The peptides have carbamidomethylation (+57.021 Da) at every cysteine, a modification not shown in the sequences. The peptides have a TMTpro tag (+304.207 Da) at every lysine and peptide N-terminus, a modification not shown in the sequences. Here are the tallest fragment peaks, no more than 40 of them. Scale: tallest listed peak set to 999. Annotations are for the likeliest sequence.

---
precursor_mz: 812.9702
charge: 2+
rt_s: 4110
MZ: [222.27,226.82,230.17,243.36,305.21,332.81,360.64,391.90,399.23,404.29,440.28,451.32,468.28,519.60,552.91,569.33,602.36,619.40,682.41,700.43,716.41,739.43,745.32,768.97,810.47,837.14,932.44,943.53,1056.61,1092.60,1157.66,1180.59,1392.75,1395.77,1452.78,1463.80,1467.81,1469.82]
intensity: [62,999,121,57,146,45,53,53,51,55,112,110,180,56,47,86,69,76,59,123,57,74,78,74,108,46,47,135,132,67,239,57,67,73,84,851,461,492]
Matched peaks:
m/z 602.36: y5
m/z 716.41: y6 +N
m/z 943.53: y9 +GAV
m/z 1056.61: y10 +L
m/z 1157.66: y11 +T
m/z 468.28: b1 +Y
m/z 569.33: b2 +T
m/z 682.41: b3 +L
m/z 739.43: b4 +G
m/z 810.47: b5 +A
m/z 399.23: y3-NH3
m/z 1092.60: b8-H2O
m/z 440.28: a1
m/z 305.21: cleaved tag
Shortlist:
1) YTLGAVNSVIQR (confident)
Modifications: only the fixed ones; Calculated monoisotopic mass: 1623.9269 Da; Precursor error: -0.6 ppm; Share of listed intensity explained: 27%; Cleavages seen: 7 of 11; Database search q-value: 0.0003; Observed mass: 1623.926 Da; Order not shown by the fragments: S8-R12

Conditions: For digestion, trypsin was used. For these measurements the instrument was Orbitrap Fusion Lumos.